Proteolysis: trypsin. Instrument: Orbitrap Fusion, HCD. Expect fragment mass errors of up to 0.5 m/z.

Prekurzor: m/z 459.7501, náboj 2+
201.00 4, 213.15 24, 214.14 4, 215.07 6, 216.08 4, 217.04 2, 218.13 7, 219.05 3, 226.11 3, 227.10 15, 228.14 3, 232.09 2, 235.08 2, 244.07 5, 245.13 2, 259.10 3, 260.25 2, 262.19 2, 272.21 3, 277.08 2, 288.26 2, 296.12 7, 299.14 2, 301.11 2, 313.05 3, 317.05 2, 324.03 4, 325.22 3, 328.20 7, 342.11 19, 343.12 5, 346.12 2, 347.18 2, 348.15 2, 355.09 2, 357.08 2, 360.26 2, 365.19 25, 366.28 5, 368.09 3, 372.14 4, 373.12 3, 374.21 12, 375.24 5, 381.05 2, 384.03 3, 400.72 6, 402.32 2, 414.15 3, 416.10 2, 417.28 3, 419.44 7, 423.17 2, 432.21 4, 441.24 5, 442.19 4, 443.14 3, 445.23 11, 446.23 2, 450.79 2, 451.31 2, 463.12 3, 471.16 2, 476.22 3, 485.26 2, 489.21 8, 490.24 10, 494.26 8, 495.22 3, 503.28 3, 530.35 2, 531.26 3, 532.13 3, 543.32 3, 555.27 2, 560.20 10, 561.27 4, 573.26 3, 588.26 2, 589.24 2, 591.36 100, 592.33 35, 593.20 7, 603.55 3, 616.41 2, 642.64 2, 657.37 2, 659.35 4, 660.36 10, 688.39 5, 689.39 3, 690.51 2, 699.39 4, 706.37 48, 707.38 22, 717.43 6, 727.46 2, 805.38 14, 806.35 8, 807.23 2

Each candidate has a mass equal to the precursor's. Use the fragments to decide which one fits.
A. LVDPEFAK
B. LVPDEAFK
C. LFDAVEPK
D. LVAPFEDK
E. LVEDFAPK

A. Matched b and y fragment ions: 9 for A, 5 for B, 5 for C, 6 for D and 6 for E.

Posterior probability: 99%
Fragment assignments: 213.15 (b2) | 218.13 (y2) | 328.20 (b3) | 347.18 (y3-H2O) | 365.19 (y3) | 366.28 (y3 M+1) | 476.22 (y4-H2O) | 494.26 (y4) | 495.22 (y4 M+1) | 573.26 (y5-H2O) | 591.36 (y5) | 592.33 (y5 M+1) | 706.37 (y6) | 707.38 (y6 M+1) | 805.38 (y7) | 806.35 (y7 M+1)